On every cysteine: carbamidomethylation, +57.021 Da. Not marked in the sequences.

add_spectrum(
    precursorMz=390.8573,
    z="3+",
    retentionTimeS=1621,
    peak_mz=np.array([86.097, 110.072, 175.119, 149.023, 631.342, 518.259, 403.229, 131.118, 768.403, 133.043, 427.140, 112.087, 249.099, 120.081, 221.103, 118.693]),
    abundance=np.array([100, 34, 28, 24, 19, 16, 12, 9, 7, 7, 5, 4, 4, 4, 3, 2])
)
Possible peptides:
1) LCEHLDIDR (almost certain)
Modifications: only the fixed ones
Chemical formula: C48H79N15O17S
Monoisotopic mass: 1169.5499 Da
Error: +0.1 ppm
Matched intensity: 84%
Annotation: 86.097 [immonium L/I] | 110.072 [immonium H] | 112.087 [immonium R-NH3] | 133.043 [immonium C(cam)] | 175.119 [y1] | 403.229 [y3] | 427.140 [internal CEH] | 518.259 [y4] | 631.342 [y5] | 768.403 [y6]

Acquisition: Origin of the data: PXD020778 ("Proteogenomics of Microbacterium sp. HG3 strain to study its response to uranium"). The sample analysed here came from Microbacterium sp. The proteins had been digested by trypsin. The spectra were recorded on Q Exactive HF.